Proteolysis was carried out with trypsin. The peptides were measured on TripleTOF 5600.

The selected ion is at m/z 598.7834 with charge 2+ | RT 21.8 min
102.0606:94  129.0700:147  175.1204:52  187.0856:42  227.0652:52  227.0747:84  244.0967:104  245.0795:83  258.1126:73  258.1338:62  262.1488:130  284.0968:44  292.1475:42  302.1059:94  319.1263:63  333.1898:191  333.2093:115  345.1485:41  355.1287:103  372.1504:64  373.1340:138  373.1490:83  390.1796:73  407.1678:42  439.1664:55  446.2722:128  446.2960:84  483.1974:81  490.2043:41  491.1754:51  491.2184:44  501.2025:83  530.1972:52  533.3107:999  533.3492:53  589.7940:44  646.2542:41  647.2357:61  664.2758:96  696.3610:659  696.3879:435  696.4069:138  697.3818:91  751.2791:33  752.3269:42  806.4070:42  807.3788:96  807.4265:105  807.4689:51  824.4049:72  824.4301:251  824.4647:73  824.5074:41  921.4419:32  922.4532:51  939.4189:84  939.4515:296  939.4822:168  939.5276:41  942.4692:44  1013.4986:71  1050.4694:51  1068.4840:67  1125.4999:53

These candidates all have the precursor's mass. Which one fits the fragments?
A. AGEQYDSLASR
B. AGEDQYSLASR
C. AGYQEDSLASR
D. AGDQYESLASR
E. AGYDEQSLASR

It's B: AGEDQYSLASR.

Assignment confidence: 99%
Assigned peaks:
175.1204,y1 +R
262.1488,y2 +S
333.1898,y3 +A
446.2722,y4 +L
533.3107,y5 +S
696.3610,y6 +Y
824.4301,y7 +Q
939.4515,y8 +D
1068.4840,y9 +E
1125.4999,y10 +G
129.0700,b2 +AG
258.1126,b3 +E
373.1340,b4 +D
501.2025,b5 +Q
664.2758,b6 +Y
751.2791,b7 +S
806.4070,y7-H2O
807.3788,y7-NH3
921.4419,y8-H2O
922.4532,y8-NH3
1050.4694,y9-H2O
355.1287,b4-H2O
483.1974,b5-H2O
646.2542,b6-H2O
647.2357,b6-NH3
589.7940,prec-H2O(2+)
227.0652,int(ED-H2O)
244.0967,int(DQ)
245.0795,int(ED)